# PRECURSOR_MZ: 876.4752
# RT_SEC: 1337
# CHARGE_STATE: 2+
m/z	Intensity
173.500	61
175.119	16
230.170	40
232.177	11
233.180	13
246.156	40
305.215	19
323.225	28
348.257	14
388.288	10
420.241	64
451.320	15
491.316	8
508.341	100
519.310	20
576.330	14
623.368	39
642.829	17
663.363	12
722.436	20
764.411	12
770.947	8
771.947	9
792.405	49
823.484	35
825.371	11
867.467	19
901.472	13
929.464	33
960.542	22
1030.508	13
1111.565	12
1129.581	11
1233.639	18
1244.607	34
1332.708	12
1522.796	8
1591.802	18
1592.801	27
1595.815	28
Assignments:
  451.320 y1
  508.341 y2
  623.368 y3
  722.436 y4
  823.484 y5
  960.542 y6
  1233.639 y9
  1332.708 y10
  420.241 b1
  519.310 b2
  576.330 b3
  663.363 b4
  792.405 b5
  929.464 b6
  1030.508 b7
  1129.581 b8
  1244.607 b9
  1111.565 b8-H2O
  491.316 a2
  764.411 a5
  901.472 a6
  867.467 precursor-H2O²⁺
  305.215 cleaved tag
Leading candidate: (tmtpro)-DVGSEHTVDGK(tmtpro) 0.99
Mods: a TMTpro tag on the N-terminus and a TMTpro tag on K11
Molecular formula: C62[13C]14H124N16[15N]4O26
Theoretical neutral mass: 1750.9347 Da
Error: +0.7 ppm
Matched intensity: 62%
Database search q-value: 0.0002
Residues whose order the peaks leave open: none

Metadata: This sample is of Rattus norvegicus origin. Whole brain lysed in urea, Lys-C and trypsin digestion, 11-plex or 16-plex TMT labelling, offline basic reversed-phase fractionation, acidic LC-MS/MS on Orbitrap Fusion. The sample: material: whole brain. Enzymatic digestion was performed using trypsin. The measurements used Orbitrap Fusion as the mass spectrometer and HCD for fragmentation.